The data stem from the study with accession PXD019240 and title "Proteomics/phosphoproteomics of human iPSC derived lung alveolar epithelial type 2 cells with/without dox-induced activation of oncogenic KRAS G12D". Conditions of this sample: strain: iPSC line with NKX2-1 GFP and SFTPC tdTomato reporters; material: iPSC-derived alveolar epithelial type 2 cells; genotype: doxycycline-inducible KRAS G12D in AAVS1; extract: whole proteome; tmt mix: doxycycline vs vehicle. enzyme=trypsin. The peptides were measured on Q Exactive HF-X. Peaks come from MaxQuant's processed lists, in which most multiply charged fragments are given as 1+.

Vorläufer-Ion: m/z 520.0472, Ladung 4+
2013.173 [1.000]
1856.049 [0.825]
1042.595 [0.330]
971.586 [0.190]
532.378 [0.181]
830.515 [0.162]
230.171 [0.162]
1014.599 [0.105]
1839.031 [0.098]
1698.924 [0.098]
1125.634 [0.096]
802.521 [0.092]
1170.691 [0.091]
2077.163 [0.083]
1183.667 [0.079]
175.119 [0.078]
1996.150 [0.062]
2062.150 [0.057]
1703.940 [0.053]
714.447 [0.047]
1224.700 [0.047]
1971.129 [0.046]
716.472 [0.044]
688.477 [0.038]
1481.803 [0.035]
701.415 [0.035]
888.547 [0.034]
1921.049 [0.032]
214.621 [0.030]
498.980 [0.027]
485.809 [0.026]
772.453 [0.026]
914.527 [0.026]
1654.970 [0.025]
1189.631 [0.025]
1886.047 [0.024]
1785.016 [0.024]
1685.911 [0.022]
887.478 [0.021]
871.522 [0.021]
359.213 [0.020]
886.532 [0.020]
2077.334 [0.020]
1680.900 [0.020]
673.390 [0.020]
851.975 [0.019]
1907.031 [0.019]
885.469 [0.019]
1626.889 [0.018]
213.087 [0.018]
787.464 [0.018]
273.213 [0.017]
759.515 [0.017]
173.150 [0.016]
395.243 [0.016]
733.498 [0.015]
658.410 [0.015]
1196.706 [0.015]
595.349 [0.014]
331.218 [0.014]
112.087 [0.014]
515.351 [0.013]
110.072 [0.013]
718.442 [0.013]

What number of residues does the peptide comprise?
Residues: 12.

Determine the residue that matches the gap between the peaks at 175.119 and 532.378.
Gap: 357.259 | Match: lysine (K) with a TMT 6/10/11-plex tag | Residue mass: 357.258

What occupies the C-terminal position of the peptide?
Arginine (R).

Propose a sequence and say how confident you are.
[TMT6plex]-EK[TMT6plex]NPDM[Oxidation]VAGEK[TMT6plex]R [almost certain, 99%]

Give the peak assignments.
imm(R-NH3)	112.087
y1	175.119
whole tag	230.171
y3++	331.218
b1	359.213
y5++	395.243
y2-NH3	515.351
y2	532.378
a2	688.477
y4-NH3	701.415
b2	716.472
y4	718.442
y5-NH3	772.453
a3	802.521
b3	830.515
y6-NH3	871.522
y6	888.547
y7-CH4SO	971.586
a5	1014.599
b5	1042.595
b6-CH4SO	1125.634
y9-CH4SO	1183.667
b6	1189.631
b7-CH4SO	1224.700
b10-CH4SO	1481.803
y11-CH4SO	1654.970
b11-NH3	1886.047
p	2077.163

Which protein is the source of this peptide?
Eukaryotic translation initiation factor 2 subunit 2 (EIF2S2, P20042), residues 189 to 200.

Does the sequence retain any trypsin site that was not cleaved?
2, located after K2 and K11.